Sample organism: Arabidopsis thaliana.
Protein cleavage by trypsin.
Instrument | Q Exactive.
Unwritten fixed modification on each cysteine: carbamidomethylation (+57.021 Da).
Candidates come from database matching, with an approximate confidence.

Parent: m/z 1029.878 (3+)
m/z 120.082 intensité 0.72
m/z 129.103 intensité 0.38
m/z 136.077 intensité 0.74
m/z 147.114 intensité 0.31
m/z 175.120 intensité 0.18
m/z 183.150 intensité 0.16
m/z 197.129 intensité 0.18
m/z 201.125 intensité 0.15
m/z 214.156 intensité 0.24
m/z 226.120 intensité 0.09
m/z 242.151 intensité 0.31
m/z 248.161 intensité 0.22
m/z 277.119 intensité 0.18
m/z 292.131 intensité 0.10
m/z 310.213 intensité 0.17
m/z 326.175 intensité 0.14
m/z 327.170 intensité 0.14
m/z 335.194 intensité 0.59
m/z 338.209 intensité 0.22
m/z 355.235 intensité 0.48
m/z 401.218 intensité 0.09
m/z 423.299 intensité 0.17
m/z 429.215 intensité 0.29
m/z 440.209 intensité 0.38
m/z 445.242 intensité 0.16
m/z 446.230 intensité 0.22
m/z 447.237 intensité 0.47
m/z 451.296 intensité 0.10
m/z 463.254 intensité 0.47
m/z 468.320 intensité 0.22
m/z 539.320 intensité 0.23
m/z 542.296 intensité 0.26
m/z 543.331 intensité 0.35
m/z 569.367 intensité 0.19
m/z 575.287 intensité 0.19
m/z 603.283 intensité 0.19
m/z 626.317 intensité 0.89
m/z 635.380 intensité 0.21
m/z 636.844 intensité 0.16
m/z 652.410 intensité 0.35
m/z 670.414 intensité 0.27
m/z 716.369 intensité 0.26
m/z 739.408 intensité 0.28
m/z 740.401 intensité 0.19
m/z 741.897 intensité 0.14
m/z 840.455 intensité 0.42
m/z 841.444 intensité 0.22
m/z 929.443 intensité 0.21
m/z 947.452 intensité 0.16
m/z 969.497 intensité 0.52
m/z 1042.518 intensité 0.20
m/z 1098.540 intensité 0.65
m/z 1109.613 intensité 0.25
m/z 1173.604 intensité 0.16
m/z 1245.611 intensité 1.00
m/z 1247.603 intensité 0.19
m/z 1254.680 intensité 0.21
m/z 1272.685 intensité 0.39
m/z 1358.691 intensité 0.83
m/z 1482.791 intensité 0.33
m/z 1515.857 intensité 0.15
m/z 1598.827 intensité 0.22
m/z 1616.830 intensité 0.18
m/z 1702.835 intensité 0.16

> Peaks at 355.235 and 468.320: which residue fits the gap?
Difference 113.085, in line with leucine or isoleucine (L/I) (residue mass 113.084).

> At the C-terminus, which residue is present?
K = lysine.

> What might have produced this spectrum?
QLLLTTPGLGDYISGSILFEETLYQSTK (very strong)

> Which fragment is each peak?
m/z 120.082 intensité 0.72 [immonium F]
m/z 129.103 intensité 0.38 [y1-H2O]
m/z 136.077 intensité 0.74 [immonium Y]
m/z 147.114 intensité 0.31 [y1]
m/z 175.120 intensité 0.18 [?]
m/z 183.150 intensité 0.16 [?]
m/z 197.129 intensité 0.18 [?]
m/z 201.125 intensité 0.15 [internal IS]
m/z 214.156 intensité 0.24 [a2]
m/z 226.120 intensité 0.09 [?]
m/z 242.151 intensité 0.31 [b2]
m/z 248.161 intensité 0.22 [y2]
m/z 277.119 intensité 0.18 [internal FE]
m/z 292.131 intensité 0.10 [internal YQ]
m/z 310.213 intensité 0.17 [?]
m/z 326.175 intensité 0.14 [?]
m/z 327.170 intensité 0.14 [?]
m/z 335.194 intensité 0.59 [y3]
m/z 338.209 intensité 0.22 [b3-NH3]
m/z 355.235 intensité 0.48 [b3]
m/z 401.218 intensité 0.09 [?]
m/z 423.299 intensité 0.17 [?]
m/z 429.215 intensité 0.29 [?]
m/z 440.209 intensité 0.38 [?]
m/z 445.242 intensité 0.16 [y4-H2O]
m/z 446.230 intensité 0.22 [y4-NH3]
m/z 447.237 intensité 0.47 [?]
m/z 451.296 intensité 0.10 [b4-NH3]
m/z 463.254 intensité 0.47 [y4]
m/z 468.320 intensité 0.22 [b4]
m/z 539.320 intensité 0.23 [?]
m/z 542.296 intensité 0.26 [?]
m/z 543.331 intensité 0.35 [?]
m/z 569.367 intensité 0.19 [b5]
m/z 575.287 intensité 0.19 [?]
m/z 603.283 intensité 0.19 [internal PGLGDY]
m/z 626.317 intensité 0.89 [y5]
m/z 635.380 intensité 0.21 [?]
m/z 636.844 intensité 0.16 [?]
m/z 652.410 intensité 0.35 [b6-H2O]
m/z 670.414 intensité 0.27 [b6]
m/z 716.369 intensité 0.26 [?]
m/z 739.408 intensité 0.28 [y6]
m/z 740.401 intensité 0.19 [?]
m/z 741.897 intensité 0.14 [?]
m/z 840.455 intensité 0.42 [y7]
m/z 841.444 intensité 0.22 [?]
m/z 929.443 intensité 0.21 [?]
m/z 947.452 intensité 0.16 [?]
m/z 969.497 intensité 0.52 [y8]
m/z 1042.518 intensité 0.20 [?]
m/z 1098.540 intensité 0.65 [y9]
m/z 1109.613 intensité 0.25 [b11]
m/z 1173.604 intensité 0.16 [?]
m/z 1245.611 intensité 1.00 [y10]
m/z 1247.603 intensité 0.19 [?]
m/z 1254.680 intensité 0.21 [b12-H2O]
m/z 1272.685 intensité 0.39 [b12]
m/z 1358.691 intensité 0.83 [y11]
m/z 1482.791 intensité 0.33 [?]
m/z 1515.857 intensité 0.15 [?]
m/z 1598.827 intensité 0.22 [b16-H2O]
m/z 1616.830 intensité 0.18 [b16]
m/z 1702.835 intensité 0.16 [y15]

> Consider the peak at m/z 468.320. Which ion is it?
At m/z 468.320 the ion is b4, which denotes the first 4 residues (QLLL), charge 1+.